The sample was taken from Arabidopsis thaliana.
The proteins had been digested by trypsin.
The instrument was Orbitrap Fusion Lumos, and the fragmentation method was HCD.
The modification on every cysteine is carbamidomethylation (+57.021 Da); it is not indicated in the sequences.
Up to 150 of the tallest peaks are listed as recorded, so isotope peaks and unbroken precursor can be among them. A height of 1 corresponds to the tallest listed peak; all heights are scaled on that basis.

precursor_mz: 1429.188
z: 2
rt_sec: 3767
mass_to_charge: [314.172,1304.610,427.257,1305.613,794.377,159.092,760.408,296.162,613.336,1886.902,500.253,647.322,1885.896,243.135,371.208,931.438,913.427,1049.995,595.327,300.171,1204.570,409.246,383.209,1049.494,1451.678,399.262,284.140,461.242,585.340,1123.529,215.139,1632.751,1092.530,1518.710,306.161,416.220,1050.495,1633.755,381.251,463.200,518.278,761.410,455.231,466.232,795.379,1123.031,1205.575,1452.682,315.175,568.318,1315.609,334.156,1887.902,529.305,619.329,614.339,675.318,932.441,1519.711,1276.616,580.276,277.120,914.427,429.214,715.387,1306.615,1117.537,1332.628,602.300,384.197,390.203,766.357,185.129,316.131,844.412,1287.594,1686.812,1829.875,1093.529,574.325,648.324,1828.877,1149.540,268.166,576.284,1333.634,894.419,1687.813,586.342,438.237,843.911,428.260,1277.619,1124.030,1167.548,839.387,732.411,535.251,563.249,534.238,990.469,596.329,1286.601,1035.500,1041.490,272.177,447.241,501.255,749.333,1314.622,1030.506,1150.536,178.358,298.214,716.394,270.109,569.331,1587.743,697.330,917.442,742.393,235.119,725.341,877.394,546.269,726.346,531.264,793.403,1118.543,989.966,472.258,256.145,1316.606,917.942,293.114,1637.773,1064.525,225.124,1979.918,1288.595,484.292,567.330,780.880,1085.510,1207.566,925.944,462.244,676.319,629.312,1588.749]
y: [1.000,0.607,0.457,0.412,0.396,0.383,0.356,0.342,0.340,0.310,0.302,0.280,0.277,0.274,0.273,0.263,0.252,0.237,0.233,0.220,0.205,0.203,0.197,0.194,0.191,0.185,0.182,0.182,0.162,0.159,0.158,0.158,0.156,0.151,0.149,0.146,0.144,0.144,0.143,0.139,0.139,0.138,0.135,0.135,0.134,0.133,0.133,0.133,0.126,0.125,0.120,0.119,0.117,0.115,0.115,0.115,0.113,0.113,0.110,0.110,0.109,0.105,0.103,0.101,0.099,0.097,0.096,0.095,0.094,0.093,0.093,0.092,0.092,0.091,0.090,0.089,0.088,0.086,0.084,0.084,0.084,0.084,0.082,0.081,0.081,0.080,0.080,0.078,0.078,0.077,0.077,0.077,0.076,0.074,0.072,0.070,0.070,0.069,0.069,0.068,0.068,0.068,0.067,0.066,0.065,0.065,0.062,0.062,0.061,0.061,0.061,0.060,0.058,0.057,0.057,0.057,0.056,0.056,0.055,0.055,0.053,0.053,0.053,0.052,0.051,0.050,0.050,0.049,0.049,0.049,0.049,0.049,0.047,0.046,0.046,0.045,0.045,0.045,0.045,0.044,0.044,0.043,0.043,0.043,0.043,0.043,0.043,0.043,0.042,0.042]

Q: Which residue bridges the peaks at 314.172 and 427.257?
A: Measured gap 113.085 versus residue mass 113.084: a match to leucine or isoleucine (L/I).

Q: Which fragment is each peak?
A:
m/z 697.330: y5
m/z 794.377: y6
m/z 931.438: y7
m/z 1030.506: y8
m/z 1117.537: y9
m/z 1204.570: y10
m/z 1332.628: y11
m/z 1518.710: y12
m/z 1632.751: y13
m/z 1828.877: y15
m/z 1885.896: y16
m/z 1049.494: y18(2+)
m/z 1123.031: y19(2+)
m/z 243.135: b2
m/z 314.172: b3
m/z 427.257: b4
m/z 613.336: b5
m/z 760.408: b6
m/z 913.427: y7-H2O
m/z 1314.622: y11-H2O
m/z 1315.609: y11-NH3
m/z 225.124: b2-H2O
m/z 296.162: b3-H2O
m/z 409.246: b4-H2O
m/z 595.327: b5-H2O
m/z 742.393: b6-H2O
m/z 215.139: a2
m/z 399.262: a4
m/z 585.340: a5
m/z 732.411: a6
m/z 185.129: internal-IA
m/z 235.119: internal-HP
m/z 256.145: internal-PW-CO
m/z 270.109: internal-PDG
m/z 272.177: internal-LW-CO
m/z 284.140: internal-PW
m/z 293.114: internal-YE
m/z 298.214: internal-IAL
m/z 300.171: internal-LW
m/z 306.161: internal-WF-CO
m/z 334.156: internal-WF
m/z 371.208: internal-ALW
m/z 383.209: internal-PWV
m/z 447.241: internal-LWF
m/z 466.232: internal-PDGPV
m/z 484.292: internal-IALW
m/z 518.278: internal-ALWF
m/z 580.276: internal-PDGPVN
m/z 675.318: internal-PWVYE
m/z 159.092: Imm-W
m/z 315.175: b3+i
m/z 428.260: b4+i
m/z 586.342: a5+i
m/z 596.329: b5-H2O+i
m/z 614.339: b5+i
m/z 676.319: internal-PWVYE+i
m/z 761.410: b6+i
m/z 795.379: y6+i
m/z 914.427: y7-H2O+i
m/z 932.441: y7+i
m/z 1049.995: y18(2+)+i
m/z 1050.495: y18(2+)+2i
m/z 1118.543: y9+i
m/z 1123.529: y19(2+)+i
m/z 1124.030: y19(2+)+2i
m/z 1205.575: y10+i
m/z 1316.606: y11-NH3+i
m/z 1333.634: y11+i
m/z 1519.711: y12+i
m/z 1633.755: y13+i
m/z 1829.875: y15+i
m/z 1886.902: y16+i
m/z 1887.902: y16+2i

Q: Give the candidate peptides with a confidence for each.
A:
- EIALWFPDGPVNWQSSVHPWVYET (0.99)